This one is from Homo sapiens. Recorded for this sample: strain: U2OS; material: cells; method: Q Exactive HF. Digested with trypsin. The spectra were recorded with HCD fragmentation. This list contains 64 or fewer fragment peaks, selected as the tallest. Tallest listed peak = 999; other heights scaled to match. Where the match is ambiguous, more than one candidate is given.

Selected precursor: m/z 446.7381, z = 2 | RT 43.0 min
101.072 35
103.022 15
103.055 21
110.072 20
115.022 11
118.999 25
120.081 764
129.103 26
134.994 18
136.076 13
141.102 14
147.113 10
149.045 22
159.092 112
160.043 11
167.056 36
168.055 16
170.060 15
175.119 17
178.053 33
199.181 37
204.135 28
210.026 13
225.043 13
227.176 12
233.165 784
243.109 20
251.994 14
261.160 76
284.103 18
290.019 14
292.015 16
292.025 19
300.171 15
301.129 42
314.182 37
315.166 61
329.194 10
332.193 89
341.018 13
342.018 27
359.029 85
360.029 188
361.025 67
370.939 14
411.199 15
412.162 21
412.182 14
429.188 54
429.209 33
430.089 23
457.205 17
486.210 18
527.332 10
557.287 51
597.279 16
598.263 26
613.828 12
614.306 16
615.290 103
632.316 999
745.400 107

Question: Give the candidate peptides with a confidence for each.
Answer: FIWNQGK
Confidence in the match: high, 98%

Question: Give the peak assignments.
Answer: 632.316 y5; 233.165 a2; 120.081 Imm-F; 159.092 Imm-W; 745.400 y6; 615.290 y5-NH3; 332.193 y3; 261.160 b2; 315.166 y3-NH3; 429.188 internal-WNQ; 301.129 internal-WN; 314.182 y3-H2O; 101.072 Imm-Q; 429.209 y4-NH3; 204.135 y2; 129.103 y1-H2O; 243.109 internal-NQ; 486.210 internal-WNQG; 300.171 internal-IW; 147.113 y1

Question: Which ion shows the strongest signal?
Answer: Peak m/z 632.316 -> y5: the last 5 residues (WNQGK), charge 1+.

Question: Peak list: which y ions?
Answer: y1, y2, y3, y5 and y6.

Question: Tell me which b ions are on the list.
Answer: b2.